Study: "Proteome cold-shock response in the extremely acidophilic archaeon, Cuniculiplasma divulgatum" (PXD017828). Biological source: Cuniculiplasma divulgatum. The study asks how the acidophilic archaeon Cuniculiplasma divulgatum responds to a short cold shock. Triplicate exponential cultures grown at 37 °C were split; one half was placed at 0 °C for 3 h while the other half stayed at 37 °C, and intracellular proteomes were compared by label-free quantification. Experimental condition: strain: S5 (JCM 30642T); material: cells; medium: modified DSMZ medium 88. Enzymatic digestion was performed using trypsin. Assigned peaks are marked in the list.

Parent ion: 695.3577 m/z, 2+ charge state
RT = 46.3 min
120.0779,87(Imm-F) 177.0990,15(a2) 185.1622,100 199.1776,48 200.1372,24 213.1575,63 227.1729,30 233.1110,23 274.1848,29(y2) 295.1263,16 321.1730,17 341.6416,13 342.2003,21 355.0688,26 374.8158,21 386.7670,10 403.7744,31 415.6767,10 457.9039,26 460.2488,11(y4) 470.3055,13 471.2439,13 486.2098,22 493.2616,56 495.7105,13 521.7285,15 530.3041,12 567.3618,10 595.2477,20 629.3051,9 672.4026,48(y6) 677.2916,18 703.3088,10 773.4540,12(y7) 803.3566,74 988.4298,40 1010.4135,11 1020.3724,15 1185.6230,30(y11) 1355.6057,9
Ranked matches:
1. GFTSSHTLVADVR 0.90
Chemical formula: C60H96N18O20
Monoisotopic mass: 1388.7048 Da
Error: -2.9 ppm
Bonds covered: 5 of 12
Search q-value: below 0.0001
Protein: Glycine/serine hydroxymethyltransferase (CPM_1945, A0A1N5WVT8)
Neutral mass: 1388.701 Da